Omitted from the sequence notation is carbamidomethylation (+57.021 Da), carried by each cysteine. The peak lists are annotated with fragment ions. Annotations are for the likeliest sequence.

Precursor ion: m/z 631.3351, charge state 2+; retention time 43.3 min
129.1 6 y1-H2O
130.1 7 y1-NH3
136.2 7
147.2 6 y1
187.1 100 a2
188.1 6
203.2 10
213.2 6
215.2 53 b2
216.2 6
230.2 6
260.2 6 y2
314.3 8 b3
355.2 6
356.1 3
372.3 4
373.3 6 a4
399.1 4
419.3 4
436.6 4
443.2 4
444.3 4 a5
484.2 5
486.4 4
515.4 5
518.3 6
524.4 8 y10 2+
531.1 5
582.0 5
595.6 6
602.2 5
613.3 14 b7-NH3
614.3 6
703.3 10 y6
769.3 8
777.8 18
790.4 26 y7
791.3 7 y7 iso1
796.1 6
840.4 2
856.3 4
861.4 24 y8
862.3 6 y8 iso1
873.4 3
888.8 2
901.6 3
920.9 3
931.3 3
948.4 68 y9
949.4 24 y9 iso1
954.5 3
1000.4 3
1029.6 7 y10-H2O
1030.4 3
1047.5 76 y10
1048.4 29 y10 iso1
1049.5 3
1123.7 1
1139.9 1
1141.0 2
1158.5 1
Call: TIVSASAQEDLK
How sure: confident, 99%
Elemental formula: C53H92N14O21
Precursor error: -0.4 ppm
Backbone bonds with an ion: 7 of 11
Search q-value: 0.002

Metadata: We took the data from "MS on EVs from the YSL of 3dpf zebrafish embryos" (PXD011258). Derived from Danio rerio. Embryos dissociated with collagenase I; exosomes isolated from supernatant by ultracentrifugation; GFP-trap enrichment; nanoLC C18 100 min gradient on Orbitrap Fusion, HCD with ion trap MS2. Conditions of this sample: material: extracellular vesicles. Cleaved with trypsin. Instrument: LTQ Orbitrap, HCD. MS2 resolution: low (0.5 m/z tolerance).